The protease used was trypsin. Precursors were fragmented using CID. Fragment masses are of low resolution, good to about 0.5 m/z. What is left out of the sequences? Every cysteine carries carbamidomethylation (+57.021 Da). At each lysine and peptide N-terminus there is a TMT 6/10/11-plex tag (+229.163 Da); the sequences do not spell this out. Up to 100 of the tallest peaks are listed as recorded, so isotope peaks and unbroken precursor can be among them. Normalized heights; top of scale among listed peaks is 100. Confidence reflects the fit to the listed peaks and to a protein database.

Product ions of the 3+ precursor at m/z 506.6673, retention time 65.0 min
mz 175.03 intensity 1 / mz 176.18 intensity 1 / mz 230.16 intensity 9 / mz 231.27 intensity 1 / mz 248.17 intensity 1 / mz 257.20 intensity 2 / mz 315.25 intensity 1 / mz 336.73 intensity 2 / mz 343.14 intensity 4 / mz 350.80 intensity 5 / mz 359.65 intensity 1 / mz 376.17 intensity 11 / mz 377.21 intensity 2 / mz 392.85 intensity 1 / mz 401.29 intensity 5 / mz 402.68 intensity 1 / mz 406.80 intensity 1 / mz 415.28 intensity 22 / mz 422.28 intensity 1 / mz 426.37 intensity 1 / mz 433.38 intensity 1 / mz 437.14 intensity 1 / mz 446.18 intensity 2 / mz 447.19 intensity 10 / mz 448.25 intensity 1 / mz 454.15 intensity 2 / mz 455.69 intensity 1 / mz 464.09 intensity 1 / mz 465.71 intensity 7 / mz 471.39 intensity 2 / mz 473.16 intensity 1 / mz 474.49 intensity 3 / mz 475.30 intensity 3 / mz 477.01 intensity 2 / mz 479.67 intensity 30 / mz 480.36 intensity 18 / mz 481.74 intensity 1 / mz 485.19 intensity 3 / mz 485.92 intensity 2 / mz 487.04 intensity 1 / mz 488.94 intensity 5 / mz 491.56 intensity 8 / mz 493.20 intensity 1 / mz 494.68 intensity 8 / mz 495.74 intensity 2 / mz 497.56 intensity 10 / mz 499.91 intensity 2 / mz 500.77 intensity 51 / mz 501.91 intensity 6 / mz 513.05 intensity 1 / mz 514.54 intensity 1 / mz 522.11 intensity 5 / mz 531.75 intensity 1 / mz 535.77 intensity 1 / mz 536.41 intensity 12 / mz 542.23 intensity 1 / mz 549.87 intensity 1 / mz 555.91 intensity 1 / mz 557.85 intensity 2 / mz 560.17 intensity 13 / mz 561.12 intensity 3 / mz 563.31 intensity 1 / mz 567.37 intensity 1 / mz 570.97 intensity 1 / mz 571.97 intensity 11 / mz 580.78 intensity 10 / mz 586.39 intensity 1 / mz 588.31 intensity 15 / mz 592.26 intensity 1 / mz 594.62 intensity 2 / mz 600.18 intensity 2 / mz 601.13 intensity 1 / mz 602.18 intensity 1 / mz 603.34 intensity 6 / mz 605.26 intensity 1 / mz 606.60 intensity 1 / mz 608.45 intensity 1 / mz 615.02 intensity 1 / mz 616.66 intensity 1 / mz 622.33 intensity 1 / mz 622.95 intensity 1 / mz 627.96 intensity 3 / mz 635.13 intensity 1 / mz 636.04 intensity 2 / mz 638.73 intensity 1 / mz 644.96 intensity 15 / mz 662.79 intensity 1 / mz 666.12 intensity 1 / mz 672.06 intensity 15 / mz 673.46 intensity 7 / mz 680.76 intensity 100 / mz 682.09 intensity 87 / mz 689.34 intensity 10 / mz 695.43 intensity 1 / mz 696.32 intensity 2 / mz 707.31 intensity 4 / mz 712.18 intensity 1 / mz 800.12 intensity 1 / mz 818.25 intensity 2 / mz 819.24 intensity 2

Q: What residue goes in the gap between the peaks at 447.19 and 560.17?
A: The step is 112.98; leucine or isoleucine (L/I) has residue mass 113.08 and matches it.

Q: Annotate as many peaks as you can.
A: y1 376.17; y2 447.19; y3 560.17; y4 689.34; y6(2+) 588.31; b1 343.14; b2(2+) 350.80; b3(2+) 415.28; b4(2+) 479.67; b5(2+) 536.41; b6(2+) 571.97; p-18(3+) 500.77; y1 M+1 377.21; y2 M+1 448.25; y3 M+1 561.12

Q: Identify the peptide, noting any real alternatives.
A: LKEELAK
Certainty: 99%
Alternatives: none found

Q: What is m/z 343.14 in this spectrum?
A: The signal at m/z 343.14 corresponds to b1, namely the first residue (L), charge 1+.

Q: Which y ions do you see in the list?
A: y1, y2, y3, y4 and y6.